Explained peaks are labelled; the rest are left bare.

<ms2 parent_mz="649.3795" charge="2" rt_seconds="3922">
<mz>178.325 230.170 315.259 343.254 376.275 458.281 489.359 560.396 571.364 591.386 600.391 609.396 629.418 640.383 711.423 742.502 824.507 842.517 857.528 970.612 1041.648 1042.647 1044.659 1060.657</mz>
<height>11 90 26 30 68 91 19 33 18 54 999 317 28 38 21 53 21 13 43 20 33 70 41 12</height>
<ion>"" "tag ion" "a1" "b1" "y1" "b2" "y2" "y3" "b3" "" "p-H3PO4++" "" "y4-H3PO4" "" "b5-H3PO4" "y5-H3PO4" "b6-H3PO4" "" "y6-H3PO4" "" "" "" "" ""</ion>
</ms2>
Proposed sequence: (+229.16)-LDIS(+79.97)AIK(+229.16) 45%; alternatively (+229.16)-IDLS(+79.97)AIK(+229.16) 45%

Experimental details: The sample was sourced from Mus musculus. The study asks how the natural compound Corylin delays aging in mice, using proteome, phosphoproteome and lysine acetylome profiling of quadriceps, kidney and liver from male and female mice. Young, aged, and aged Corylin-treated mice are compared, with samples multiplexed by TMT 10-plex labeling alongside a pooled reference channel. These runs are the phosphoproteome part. Sample details: strain: C57BL/6J; material: quadriceps muscle; extract: TiO2 phosphopeptide enrichment (acetyl-lysine flow-through); sex: female; mixed groups: young, aged, aged + Corylin, pooled reference. Cleaved with trypsin. Data were collected on Orbitrap Fusion Lumos.